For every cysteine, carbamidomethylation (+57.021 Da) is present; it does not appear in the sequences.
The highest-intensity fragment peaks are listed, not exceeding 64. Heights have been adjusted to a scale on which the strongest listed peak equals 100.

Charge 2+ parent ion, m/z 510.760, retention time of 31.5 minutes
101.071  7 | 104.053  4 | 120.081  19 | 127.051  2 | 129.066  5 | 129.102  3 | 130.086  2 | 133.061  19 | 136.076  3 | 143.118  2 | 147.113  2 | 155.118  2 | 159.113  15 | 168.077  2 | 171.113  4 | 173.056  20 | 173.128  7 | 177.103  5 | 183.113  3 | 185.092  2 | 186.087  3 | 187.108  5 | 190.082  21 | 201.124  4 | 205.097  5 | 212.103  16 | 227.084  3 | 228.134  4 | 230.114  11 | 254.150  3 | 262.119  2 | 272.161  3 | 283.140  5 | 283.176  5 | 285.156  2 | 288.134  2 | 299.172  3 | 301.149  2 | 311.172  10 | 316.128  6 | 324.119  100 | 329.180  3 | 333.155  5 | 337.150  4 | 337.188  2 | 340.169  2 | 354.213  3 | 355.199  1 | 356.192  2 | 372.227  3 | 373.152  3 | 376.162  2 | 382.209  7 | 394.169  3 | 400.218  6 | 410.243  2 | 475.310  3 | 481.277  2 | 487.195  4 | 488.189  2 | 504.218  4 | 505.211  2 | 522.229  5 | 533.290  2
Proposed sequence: GATVAVQGFGN [99%]
Mods: none
Monoisotopic mass: 1019.5036 Da
Share of listed intensity explained: 43%
Backbone bonds with an ion: 9 of 10
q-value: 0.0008
Stretches of unproven order: G1-A2
Peak annotations: 133.061 y1; 190.082 y2; 337.150 y3; 394.169 y4; 522.229 y5; 129.066 b2; 230.114 b3; 329.180 b4; 400.218 b5; 173.056 y2-NH3; 376.162 y4-H2O; 505.211 y5-NH3; 212.103 b3-H2O; 311.172 b4-H2O; 382.209 b5-H2O; 481.277 b6-H2O; 101.071 a2; 254.150 ATV-H2O internal; 262.119 GFG internal; 272.161 ATV internal; 285.156 VQG internal; 299.172 AVQ internal; 333.155 QGF internal; 356.192 AVQG internal; 120.081 imm(F)

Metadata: Proteins were subjected to digestion with trypsin. The instrument was Q Exactive HF, and the fragmentation method was HCD.